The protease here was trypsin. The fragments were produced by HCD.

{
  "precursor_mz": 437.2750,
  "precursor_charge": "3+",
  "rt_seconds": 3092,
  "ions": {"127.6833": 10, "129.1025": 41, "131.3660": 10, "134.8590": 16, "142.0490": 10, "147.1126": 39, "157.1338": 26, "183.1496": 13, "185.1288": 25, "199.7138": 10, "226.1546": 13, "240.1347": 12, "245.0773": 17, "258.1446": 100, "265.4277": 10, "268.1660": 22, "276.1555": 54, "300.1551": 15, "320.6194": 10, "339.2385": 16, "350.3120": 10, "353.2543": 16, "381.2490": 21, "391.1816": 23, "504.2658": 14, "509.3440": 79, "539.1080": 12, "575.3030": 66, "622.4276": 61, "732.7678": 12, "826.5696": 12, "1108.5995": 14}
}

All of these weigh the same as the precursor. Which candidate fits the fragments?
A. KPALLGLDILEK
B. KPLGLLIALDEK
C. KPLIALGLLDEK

Choice B, KPLGLLIALDEK.

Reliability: almost certain
Peak labels:
147.1126	y1
276.1555	y2
391.1816	y3
504.2658	y4
575.3030	y5
226.1546	b2
339.2385	b3
509.3440	b5
622.4276	b6
129.1025	y1-H2O
258.1446	y2-H2O
157.1338	IA-CO internal
185.1288	IA internal
245.0773	DE internal
268.1660	PLG internal
300.1551	ALD internal
381.2490	PLGL internal